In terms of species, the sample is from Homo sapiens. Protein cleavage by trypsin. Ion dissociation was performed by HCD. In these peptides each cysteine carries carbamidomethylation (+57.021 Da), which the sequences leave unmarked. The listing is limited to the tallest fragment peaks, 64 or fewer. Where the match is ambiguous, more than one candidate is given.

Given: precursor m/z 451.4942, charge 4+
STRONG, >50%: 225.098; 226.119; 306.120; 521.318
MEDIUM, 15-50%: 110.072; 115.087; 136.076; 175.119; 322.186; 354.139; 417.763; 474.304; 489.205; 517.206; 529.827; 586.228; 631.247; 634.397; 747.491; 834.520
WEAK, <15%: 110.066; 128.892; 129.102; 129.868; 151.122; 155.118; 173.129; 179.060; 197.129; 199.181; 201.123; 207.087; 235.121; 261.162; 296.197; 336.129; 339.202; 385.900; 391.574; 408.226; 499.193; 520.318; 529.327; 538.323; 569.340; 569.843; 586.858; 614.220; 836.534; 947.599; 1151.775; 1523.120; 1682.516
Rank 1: HSEYNPQLSLLAKFR 0.99
PTMs: none | Mass error: +0.1 ppm | Intensity explained: 75% | Bond coverage: 11 of 14 | Species: Homo sapiens | Neutral mass: 1801.948 Da
Marked peaks: y1 175.119; y2 322.186; y4 521.318; y4++ 261.162; y5 634.397; y6 747.491; y7 834.520; y7++ 417.763; y8 947.599; y8++ 474.304; y10++ 586.858; y10+++ 391.574; b2 225.098; b3 354.139; b4 517.206; b5 631.247; y9-H2O++ 529.327; y9-NH3++ 529.827; b2-H2O 207.087; b3-H2O 336.129; b4-H2O 499.193; b5-NH3 614.220; a4 489.205; int. LS-CO 173.129; int. LS 201.123; int. PQ 226.119; int. PQL 339.202; immonium H 110.072; immonium Y 136.076